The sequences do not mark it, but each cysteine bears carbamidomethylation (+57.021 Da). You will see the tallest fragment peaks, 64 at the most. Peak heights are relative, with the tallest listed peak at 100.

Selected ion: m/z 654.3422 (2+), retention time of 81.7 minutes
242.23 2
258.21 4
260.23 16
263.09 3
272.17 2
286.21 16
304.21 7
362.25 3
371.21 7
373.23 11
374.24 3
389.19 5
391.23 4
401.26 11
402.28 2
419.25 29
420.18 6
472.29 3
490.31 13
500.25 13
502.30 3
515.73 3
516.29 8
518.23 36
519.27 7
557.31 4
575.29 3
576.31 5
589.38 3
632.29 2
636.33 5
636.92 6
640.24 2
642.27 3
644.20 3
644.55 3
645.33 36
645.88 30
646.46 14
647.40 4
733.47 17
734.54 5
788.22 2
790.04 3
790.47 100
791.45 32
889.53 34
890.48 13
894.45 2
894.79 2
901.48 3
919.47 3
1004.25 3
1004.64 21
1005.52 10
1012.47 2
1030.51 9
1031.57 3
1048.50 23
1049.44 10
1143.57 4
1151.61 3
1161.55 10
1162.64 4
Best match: [+27.9949]-KFDVGSGSIELK
Estimated probability: 90%
Other possibilities: none found
Theoretical neutral mass: 1306.6769 Da; Error: -5.4 ppm; Protein match: Uncharacterized protein (AB1Y20_017967, A0AB34JM48); Protein positions: 255-266; Protein's organism: Prymnesium parvum; Order not fixed by the main ion series: none
Fragment ions: 242.23 [y2-H2O]; 260.23 [y2]; 286.21 [b2-H2O]; 304.21 [b2]; 371.21 [y3-H2O]; 389.19 [y3]; 391.23 [a3]; 401.26 [b3-H2O]; 419.25 [b3]; 420.18 [b3 isotope]; 490.31 [a4]; 500.25 [b4-H2O]; 502.30 [y4]; 518.23 [b4]; 519.27 [b4 isotope]; 557.31 [b5-H2O]; 575.29 [b5]; 576.31 [y11++]; 589.38 [y5]; 645.33 [p-H2O++]; 646.46 [y6]; 647.40 [y6 isotope]; 733.47 [y7]; 734.54 [y7 isotope]; 790.47 [y8]; 791.45 [y8 isotope]; 889.53 [y9]; 890.48 [y9 isotope]; 901.48 [b9-H2O]; 919.47 [b9]; 1004.64 [y10]; 1005.52 [y10 isotope]; 1030.51 [b10-H2O]; 1048.50 [b10]; 1049.44 [b10 isotope]; 1143.57 [b11-H2O]; 1151.61 [y11]; 1161.55 [b11]; 1162.64 [b11 isotope]

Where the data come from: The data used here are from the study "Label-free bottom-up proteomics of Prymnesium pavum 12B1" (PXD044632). Biological source: Prymnesium parvum. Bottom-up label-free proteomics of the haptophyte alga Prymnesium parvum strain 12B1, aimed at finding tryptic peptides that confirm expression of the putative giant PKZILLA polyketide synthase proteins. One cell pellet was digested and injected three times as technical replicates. Conditions of this sample: strain: 12B1; material: lyophilized cell pellet; extract: tryptic peptides (urea/SDS lysate). Digested with trypsin. Mass spectrometer: Orbitrap Fusion. Fragmentation method: CID. The fragment scans are low resolution (about ±0.5 m/z).